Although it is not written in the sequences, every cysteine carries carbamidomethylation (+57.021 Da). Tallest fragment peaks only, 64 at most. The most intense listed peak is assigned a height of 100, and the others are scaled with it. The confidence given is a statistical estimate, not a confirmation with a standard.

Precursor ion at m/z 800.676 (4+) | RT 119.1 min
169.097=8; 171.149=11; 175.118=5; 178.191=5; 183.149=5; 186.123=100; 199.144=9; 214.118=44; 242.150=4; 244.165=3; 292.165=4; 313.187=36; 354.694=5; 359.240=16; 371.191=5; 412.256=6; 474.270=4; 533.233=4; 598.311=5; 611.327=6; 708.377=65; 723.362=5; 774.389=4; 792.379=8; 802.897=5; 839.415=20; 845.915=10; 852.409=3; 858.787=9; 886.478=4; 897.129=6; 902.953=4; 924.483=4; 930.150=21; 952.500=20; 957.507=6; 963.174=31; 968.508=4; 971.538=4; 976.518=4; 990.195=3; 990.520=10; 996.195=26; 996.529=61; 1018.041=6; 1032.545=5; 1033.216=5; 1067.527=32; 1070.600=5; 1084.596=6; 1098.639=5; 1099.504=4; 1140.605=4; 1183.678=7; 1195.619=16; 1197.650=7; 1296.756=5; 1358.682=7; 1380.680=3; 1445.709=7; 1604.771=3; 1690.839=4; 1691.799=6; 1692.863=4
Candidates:
  NVVVVDGVRTPFLLSGTSYKDLMPHDLAR 99%
Calculated mass: 3198.6860 Da
Share of listed intensity explained: 79%
Source protein: Trifunctional enzyme subunit beta, mitochondrial (HADHB, P55084)
Location: 53-81
Protein's organism: Homo sapiens
Precursor neutral mass: 3198.675 Da
Fragment annotation:
175.118: y1
359.240: y3
474.270: y4
611.327: y5
708.377: y6
354.694: y6^2
839.415: y7
952.500: y8
1067.527: y9
1195.619: y10
598.311: y10^2
1358.682: y11
1445.709: y12
723.362: y12^2
1690.839: y15
845.915: y15^2
1032.545: y18^2
858.787: y23^3
897.129: y24^3
930.150: y25^3
963.174: y26^3
996.195: y27^3
214.118: b2
313.187: b3
412.256: b4
186.123: a2
171.149: int(VV-CO)
199.144: int(VV)
292.165: int(YK)
371.191: int(VVDG)
996.529: y27^3 13C

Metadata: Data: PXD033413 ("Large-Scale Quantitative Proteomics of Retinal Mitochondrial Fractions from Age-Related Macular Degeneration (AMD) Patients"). Species of origin: Homo sapiens. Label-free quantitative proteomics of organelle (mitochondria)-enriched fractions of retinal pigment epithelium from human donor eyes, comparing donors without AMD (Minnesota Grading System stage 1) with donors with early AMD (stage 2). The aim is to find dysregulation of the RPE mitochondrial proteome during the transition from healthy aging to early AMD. Sample conditions: material: retinal pigment epithelium, organelle-enriched fraction; clinical group: no AMD (Minnesota Grading System stage 1). Cleaved with trypsin. Data acquired on Orbitrap Fusion Lumos.